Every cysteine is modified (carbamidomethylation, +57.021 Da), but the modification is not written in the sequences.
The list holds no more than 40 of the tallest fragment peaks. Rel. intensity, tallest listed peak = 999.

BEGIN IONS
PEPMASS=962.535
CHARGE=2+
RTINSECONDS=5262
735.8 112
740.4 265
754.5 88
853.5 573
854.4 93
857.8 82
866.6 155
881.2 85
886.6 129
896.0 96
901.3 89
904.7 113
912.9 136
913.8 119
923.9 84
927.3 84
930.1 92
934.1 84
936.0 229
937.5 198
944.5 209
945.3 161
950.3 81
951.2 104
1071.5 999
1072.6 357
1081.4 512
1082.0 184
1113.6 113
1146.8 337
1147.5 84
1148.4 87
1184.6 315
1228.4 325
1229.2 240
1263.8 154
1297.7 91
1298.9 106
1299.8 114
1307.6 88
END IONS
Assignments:
y10	1071.5
y11 +L	1184.6
y12 +L	1297.7
y17 2+	927.3
b7	740.4
b8 +L	853.5
b9 +P	950.3
b8 iso1	854.4
y10 iso1	1072.6
Sequences that fit:
* AVIDEVLLPLNLDDIGSK (0.90)
Modifications: none | Chemical formula: C86H146N20O29 | Theoretical neutral mass: 1923.0565 Da | Explained intensity: 38% | Cleavages seen: 5 of 17 | Stretches of unproven order: V2-V6, L10-K18

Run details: Cleavage enzyme: trypsin. Ion dissociation was performed by CID. MS2 resolution: low (0.5 m/z tolerance).